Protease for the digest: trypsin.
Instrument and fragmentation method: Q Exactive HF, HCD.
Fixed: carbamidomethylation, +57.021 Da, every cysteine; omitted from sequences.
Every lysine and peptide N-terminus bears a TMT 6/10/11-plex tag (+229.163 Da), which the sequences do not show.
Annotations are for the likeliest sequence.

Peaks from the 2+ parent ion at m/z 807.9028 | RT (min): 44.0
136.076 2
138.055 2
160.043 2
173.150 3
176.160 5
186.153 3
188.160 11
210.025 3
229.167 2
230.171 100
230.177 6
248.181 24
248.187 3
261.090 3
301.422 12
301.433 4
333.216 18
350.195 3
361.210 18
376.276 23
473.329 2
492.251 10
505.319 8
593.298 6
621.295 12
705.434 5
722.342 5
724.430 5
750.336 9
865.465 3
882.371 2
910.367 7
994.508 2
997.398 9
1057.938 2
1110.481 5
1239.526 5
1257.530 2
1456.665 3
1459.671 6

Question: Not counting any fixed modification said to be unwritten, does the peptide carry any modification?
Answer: No modifications to list.

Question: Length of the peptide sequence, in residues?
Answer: Length: 9 residues.

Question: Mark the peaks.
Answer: 376.28: y1; 505.32: y2; 705.43: y4; 865.47: y5; 994.51: y6; 361.21: b1; 492.25: b2; 621.30: b3; 750.34: b4; 910.37: b5; 997.40: b6; 1110.48: b7; 1239.53: b8; 333.22: a1; 593.30: a3; 722.34: a4; 882.37: a5; 230.17: intact tag

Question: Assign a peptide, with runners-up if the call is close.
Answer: MMEECSLEK
P(correct): 99%
Not ruled out: none

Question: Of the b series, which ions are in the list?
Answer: b1, b2, b3, b4, b5, b6, b7 and b8.

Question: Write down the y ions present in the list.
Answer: y1, y2, y4, y5 and y6.

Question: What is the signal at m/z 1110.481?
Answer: The peak at m/z 1110.481 is assigned to b7, which represents the first 7 residues (MMEECSL), charge 1+.

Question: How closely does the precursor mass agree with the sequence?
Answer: Error in ppm: +2.6 (calculated m/z 807.9007).